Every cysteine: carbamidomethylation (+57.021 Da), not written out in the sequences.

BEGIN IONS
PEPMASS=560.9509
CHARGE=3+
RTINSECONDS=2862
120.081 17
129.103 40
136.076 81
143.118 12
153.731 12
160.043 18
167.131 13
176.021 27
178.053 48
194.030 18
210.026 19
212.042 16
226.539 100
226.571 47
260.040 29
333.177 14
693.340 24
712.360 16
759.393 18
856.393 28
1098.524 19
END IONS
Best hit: YFRPEYIEHIEGK
How sure: near certain
Mods: none; Chemical formula: C79H113N19O22; Theoretical neutral mass: 1679.8308 Da; Backbone bonds with an ion: 6 of 12; Measured neutral mass: 1679.831 Da
Peak labels:
m/z 120.08: Imm-F
m/z 129.10: y1-18
m/z 136.08: Imm-Y
m/z 333.18: y3
m/z 693.34: b5
m/z 712.36: y6
m/z 759.39: y12^2
m/z 856.39: b6
m/z 1098.52: b8

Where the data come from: organism=Fervidobacterium changbaicum. Recorded for this sample: strain: CBS-1; genome: CP026721. Peptides were generated by digestion with trypsin. What were the spectra measured on? Orbitrap Exploris 480.